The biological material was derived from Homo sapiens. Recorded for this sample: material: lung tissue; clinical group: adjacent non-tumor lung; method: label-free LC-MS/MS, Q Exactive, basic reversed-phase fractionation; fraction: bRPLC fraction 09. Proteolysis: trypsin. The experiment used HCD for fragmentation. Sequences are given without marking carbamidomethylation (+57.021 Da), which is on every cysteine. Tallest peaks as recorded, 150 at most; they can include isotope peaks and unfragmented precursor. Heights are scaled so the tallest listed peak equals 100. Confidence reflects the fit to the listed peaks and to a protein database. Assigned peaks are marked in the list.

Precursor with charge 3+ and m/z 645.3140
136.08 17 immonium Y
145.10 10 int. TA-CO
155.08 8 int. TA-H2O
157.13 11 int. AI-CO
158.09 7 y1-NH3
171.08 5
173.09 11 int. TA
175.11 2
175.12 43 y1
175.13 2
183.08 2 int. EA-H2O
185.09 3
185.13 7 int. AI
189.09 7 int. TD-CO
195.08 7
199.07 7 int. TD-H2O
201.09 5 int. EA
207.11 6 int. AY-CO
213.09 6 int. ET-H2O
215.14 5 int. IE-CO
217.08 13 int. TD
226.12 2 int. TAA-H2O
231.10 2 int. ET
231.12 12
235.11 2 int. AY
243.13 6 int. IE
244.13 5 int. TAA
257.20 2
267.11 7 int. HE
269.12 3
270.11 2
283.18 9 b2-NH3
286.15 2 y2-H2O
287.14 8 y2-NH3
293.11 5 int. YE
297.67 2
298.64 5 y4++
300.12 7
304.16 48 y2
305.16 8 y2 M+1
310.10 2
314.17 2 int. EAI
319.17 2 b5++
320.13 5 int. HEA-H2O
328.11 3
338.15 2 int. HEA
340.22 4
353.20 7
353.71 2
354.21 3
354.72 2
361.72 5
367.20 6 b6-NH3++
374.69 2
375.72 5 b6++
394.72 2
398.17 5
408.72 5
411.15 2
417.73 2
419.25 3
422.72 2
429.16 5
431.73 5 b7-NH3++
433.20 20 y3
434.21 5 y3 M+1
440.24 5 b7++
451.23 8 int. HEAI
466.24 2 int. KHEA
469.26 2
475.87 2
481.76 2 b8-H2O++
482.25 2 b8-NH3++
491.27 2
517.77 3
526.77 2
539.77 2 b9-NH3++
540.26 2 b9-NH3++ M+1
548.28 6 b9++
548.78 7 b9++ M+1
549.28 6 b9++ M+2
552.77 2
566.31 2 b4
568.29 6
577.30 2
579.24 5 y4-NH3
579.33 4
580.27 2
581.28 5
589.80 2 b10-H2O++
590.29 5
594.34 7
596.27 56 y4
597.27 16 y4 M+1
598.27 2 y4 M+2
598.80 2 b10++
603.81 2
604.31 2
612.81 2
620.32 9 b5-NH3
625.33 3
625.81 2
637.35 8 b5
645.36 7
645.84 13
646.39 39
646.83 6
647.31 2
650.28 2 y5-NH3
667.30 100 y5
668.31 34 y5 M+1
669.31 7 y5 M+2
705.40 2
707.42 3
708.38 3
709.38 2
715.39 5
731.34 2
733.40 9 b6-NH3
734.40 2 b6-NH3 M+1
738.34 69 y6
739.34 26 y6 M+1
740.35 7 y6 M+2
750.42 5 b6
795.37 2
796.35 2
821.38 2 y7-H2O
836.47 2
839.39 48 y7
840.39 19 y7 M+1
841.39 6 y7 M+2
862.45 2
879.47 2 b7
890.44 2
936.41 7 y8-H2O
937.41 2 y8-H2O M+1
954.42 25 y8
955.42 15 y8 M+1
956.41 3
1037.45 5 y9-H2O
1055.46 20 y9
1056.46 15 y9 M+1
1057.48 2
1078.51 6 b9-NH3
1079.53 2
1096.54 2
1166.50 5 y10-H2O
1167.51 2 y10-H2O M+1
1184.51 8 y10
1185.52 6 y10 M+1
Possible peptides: {"[+43.0058]-KKHEAIETDTAAYEER": 0.99}
PTMs: carbamylation on the N-terminus | Elemental formula: C81H128N24O31 | Monoisotopic mass: 1932.9177 Da | Mass error: +1.3 ppm | Backbone bonds with an ion: 12 of 15 | Protein: Spectrin beta chain, erythrocytic (SPTB, P11277) | Protein's organism: Homo sapiens | Stretches of unproven order: K1-E4